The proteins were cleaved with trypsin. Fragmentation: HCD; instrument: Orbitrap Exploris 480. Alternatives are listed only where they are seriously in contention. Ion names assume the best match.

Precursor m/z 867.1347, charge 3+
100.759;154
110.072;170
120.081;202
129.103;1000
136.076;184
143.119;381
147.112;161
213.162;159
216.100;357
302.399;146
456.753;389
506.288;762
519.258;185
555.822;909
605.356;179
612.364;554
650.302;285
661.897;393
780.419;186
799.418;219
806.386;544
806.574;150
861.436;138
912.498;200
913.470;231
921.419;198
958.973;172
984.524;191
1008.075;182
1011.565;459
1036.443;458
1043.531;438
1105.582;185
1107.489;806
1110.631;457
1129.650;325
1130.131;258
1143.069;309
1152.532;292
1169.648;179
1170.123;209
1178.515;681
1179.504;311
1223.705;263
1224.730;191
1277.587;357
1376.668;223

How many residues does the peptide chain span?
The peptide is 25 residues long.

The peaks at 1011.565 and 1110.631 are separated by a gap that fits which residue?
For a gap of 99.066, the match is valine (V), with residue mass 99.068.

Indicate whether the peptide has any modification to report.
Negative.

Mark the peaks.
555.822 b11^2, 1107.489 y10, 506.288 b10^2, 1178.515 y11, 612.364 b12^2, 806.386 y7, 1011.565 b10, 1036.443 y9, 1110.631 b11, 661.897 b13^2, 456.753 b9^2, 1277.587 y12, 650.302 y5, 1223.705 b12, 1376.668 y13, 799.418 b8, 912.498 b9, 921.419 y8, 519.258 y4, 213.162 int(IV)

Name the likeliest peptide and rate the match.
* ARGAQVTDIVVLVVAADDGVMDQTR [probable]

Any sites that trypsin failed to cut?
1 missed: after R2.